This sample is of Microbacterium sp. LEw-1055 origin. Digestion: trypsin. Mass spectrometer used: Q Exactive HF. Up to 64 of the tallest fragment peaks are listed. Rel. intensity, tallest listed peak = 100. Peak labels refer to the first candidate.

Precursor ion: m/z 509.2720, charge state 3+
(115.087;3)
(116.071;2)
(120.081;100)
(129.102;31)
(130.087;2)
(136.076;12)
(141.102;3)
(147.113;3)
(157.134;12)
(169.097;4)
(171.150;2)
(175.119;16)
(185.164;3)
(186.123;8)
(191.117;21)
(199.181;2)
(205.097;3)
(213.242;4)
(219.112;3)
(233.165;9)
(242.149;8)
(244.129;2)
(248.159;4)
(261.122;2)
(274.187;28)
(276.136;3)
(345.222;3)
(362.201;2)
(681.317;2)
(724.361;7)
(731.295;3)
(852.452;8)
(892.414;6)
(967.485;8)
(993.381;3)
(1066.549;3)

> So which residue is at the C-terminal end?
Residue: arginine (R).

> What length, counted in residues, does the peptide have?
A total of 14 residues.

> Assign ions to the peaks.
175.12 is y1 +R, 345.22 is y3 +GI, 724.36 is y6 +SYE, 852.45 is y7 +K, 967.49 is y8 +D, 1066.55 is y9 +V, 219.11 is b2 +AF, 276.14 is b3 +G, 191.12 is a2, 205.10 is FG internal, 242.15 is GAI internal, 244.13 is DK internal, 120.08 is immonium F, 136.08 is immonium Y

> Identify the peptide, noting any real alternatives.
AFGAIVDKSYEGIR 99%

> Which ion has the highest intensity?
Ion immonium F is the peak at m/z 120.081: the immonium ion of phenylalanine.

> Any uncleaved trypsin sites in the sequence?
1 skipped, after K8.